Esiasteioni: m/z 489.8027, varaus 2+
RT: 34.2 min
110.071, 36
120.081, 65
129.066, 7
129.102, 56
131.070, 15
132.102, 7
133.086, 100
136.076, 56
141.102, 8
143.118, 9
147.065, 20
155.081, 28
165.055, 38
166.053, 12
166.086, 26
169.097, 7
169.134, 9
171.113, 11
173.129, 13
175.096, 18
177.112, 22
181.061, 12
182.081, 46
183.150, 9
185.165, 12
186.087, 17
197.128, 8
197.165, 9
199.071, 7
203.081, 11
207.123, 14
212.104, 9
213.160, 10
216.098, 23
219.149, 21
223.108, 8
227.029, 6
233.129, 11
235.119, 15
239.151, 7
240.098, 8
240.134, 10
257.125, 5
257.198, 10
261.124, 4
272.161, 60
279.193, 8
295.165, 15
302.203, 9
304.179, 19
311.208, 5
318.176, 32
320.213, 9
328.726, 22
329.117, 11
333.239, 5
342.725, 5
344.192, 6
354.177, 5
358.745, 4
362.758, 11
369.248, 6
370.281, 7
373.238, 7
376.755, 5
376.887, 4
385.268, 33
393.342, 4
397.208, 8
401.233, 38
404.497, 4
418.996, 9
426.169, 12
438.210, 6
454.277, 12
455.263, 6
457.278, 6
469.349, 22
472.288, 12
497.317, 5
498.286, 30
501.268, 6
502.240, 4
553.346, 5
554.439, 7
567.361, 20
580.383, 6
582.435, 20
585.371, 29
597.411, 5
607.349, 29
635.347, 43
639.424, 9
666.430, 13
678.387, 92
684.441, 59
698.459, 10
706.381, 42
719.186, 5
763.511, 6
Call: SQKKIVIY
Conf.: 99%
Other contenders: none found
Cleavages seen: 6 of 7 | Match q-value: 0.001 | Neutral mass: 977.591 Da | Stretches of unproven order: S1-Q2
Assignments:
mz,ion
684.441,b6
136.076,imm Y
182.081,y1
585.371,b5
216.098,b2
567.361,b5-18
295.165,y2
666.430,b6-18
454.277,b4-18
472.288,b4
199.071,b2-17
344.192,b3
455.263,b4-17
763.511,y6
342.725,b6^2
Likely co-fragmented peptide: RMLPHAPGV (2+), giving y3 272.161, b3 401.233, b4 498.286, b5 635.347, b6 706.381

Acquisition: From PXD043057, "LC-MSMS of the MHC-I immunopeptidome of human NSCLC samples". In terms of species, the sample is from Homo sapiens. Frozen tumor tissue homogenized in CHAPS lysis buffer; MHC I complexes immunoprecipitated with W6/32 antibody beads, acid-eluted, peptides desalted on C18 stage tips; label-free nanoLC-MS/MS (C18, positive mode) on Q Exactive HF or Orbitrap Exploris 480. Undigested sample; no protease applied.